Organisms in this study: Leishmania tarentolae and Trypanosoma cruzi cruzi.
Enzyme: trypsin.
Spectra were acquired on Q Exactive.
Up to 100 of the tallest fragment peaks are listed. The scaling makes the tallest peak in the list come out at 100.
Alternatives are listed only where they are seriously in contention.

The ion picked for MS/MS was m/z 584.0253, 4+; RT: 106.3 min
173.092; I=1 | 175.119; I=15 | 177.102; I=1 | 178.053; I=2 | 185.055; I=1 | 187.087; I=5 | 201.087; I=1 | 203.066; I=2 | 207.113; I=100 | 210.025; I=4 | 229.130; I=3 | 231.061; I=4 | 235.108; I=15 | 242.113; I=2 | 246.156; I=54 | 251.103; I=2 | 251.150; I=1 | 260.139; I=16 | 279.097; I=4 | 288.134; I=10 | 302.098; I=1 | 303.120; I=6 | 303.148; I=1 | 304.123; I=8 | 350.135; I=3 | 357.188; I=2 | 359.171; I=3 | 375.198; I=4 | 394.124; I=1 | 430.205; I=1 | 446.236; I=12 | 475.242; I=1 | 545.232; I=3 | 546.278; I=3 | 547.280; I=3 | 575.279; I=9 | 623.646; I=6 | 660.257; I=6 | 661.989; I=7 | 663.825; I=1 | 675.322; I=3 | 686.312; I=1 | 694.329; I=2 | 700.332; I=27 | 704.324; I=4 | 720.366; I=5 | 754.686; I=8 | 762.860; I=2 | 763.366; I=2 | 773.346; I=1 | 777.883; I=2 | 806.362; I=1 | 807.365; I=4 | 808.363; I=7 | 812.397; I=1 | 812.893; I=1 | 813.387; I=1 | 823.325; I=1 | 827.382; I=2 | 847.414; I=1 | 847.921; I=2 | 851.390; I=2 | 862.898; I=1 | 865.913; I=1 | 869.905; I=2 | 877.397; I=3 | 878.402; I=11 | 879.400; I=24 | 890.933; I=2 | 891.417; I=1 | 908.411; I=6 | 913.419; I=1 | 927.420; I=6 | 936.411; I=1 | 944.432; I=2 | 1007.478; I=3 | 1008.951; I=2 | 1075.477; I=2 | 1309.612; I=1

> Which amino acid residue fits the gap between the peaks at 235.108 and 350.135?
The gap amounts to 115.027; the matching residue is aspartate (D) at residue mass 115.027.

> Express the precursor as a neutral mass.
That works out to 2332.072 Da: (m/z − 1.00728) × 4.

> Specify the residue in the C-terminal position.
Residue: arginine (R).

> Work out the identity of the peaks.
[(175.119, "y1 +R"), (246.156, "y2 +A"), (375.198, "y3 +E"), (446.236, "y4 +A"), (575.279, "y5 +E"), (704.324, "y6 +E"), (851.390, "y7 +F"), (908.411, "y8 +G"), (1007.478, "y9 +V"), (663.825, "y11 2+ +YR"), (720.366, "y12 2+ +I"), (777.883, "y13 2+ +D"), (623.646, "y16 3+ +ASR"), (661.989, "y17 3+ +D"), (700.332, "y18 3+ +D"), (754.686, "y19 3+ +Y"), (235.108, "b2 +AY"), (350.135, "b3 +D"), (944.432, "b16 2+"), (229.130, "y2-NH3"), (357.188, "y3-H2O"), (686.312, "y6-H2O"), (1309.612, "y11-NH3"), (847.414, "y14-NH3 2+"), (890.933, "y15-NH3 2+"), (207.113, "a2"), (173.092, "internal EA-CO"), (201.087, "internal EA"), (203.066, "internal DD-CO"), (231.061, "internal DD"), (251.103, "internal YD-CO"), (279.097, "internal YD"), (302.098, "internal DDA"), (394.124, "internal YDD"), (430.205, "internal DASR"), (847.921, "y14-NH3 2+ 13C")]

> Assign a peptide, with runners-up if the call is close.
AYDDASRDIYRVGFEEAEAR (0.99)

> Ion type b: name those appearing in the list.
b2, b3 and b16.

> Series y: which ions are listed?
y1, y2, y3, y4, y5, y6, y7, y8, y9, y11, y12, y13, y16, y17, y18 and y19.

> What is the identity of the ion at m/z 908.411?
Identity of m/z 908.411: y8 - the last 8 residues (GFEEAEAR), charge 1+.